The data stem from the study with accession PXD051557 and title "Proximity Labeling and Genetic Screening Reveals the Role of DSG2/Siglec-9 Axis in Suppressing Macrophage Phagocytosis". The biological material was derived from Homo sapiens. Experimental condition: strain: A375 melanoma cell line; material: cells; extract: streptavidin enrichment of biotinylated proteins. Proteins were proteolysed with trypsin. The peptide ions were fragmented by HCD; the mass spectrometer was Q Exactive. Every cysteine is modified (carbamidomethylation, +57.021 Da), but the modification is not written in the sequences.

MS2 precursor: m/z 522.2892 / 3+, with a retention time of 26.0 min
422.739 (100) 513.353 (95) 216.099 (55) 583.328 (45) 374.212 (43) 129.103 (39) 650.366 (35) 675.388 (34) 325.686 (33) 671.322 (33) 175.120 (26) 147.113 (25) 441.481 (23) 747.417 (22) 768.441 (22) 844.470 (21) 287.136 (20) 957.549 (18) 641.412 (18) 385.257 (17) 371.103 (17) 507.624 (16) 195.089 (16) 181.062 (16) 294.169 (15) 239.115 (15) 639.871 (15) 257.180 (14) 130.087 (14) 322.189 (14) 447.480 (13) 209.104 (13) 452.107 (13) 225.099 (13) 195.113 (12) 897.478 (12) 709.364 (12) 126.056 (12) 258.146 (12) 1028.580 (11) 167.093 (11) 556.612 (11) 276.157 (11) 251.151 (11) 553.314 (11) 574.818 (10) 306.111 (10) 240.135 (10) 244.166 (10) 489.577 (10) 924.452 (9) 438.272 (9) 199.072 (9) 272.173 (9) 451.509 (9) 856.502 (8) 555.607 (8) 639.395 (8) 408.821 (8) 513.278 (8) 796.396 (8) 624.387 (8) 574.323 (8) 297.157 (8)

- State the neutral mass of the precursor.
  The expression (m/z − 1.00728) × 3 evaluates to 1563.846 Da.

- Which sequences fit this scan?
  SQALHATSQQPLRK
Match confidence: 0.99
Alternative assignments: -

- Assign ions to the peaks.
  129.103 → y1-H2O
130.087 → y1-NH3
147.113 → y1
199.072 → b2-NH3
216.099 → b2
257.180 → y4(2+)
287.136 → b3
322.189 → internal-ALH
513.353 → y4
574.323 → y10-H2O(2+)
574.818 → y10-NH3(2+)
583.328 → y10(2+)
624.387 → y5-NH3
639.871 → y11(2+)
641.412 → y5
675.388 → y12(2+)
709.364 → b7
796.396 → b8
856.502 → y7
924.452 → b9
957.549 → y8
1028.580 → y9